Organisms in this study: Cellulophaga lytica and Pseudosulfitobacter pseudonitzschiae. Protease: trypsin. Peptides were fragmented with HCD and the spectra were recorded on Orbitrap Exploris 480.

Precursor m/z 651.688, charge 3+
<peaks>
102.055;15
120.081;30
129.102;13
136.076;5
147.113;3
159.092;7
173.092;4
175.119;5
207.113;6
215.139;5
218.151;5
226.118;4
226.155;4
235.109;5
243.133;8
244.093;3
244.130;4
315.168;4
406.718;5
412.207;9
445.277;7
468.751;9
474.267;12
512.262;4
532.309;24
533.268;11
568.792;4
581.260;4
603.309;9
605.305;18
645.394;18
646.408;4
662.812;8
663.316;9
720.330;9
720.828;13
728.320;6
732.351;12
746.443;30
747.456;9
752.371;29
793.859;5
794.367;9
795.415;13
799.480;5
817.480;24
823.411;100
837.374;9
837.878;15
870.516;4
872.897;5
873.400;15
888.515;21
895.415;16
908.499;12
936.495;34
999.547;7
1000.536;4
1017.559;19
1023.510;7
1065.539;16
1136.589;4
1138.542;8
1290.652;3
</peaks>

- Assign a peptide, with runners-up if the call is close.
  1) RLYGDFAIEAATISNLAK, 99%

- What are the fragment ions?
  147.113 is y1, 218.151 is y2, 445.277 is y4, 532.309 is y5, 645.394 is y6, 746.443 is y7, 817.480 is y8, 888.515 is y9, 1017.559 is y10, 605.305 is b5, 752.371 is b6, 823.411 is b7, 412.207 is b7^2+, 936.495 is b8, 468.751 is b8^2+, 1065.539 is b9, 533.268 is b9^2+, 568.792 is b10^2+, 129.102 is y1-H2O, 999.547 is y10-H2O, 1000.536 is y10-NH3, 1290.652 is b12-H2O, 795.415 is a7, 908.499 is a8, 173.092 is AT internal, 215.139 is TI internal, 226.118 is AAT-H2O internal, 243.133 is IE internal, 244.130 is AAT internal, 315.168 is ISN internal, 102.055 is imm E, 120.081 is imm F, 136.076 is imm Y
Probably mixed in: QDPKEFLASFDWDKYEEGIER, 4+, precursor 651.31. Ions: 175.119 is y1, 244.093 is b2, 474.267 is y4, 603.309 is y5, 732.351 is y6, 895.415 is y7, 1023.510 is y8, 1138.542 is y9